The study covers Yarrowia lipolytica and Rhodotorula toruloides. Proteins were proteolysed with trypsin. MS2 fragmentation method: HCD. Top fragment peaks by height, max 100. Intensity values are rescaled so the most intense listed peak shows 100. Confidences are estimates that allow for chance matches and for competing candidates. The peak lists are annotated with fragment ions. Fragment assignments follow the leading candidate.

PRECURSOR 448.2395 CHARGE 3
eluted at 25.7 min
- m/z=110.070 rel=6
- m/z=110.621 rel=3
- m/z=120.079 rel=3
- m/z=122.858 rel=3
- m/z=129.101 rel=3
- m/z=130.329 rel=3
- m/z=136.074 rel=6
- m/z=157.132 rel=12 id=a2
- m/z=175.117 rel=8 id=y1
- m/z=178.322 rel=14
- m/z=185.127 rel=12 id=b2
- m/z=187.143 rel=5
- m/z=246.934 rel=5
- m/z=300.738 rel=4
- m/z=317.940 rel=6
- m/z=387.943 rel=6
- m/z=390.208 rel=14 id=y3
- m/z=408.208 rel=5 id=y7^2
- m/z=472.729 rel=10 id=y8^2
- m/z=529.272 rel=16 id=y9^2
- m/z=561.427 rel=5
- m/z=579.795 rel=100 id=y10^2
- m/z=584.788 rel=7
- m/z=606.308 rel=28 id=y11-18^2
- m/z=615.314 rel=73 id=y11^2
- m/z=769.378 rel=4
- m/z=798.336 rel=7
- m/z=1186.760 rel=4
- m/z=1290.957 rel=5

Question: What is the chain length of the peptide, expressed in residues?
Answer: 12 residues long.

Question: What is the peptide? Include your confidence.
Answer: IATLERPGDQSR
P(correct): 0.99

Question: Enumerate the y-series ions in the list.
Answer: y1, y3, y7, y8, y9, y10 and y11.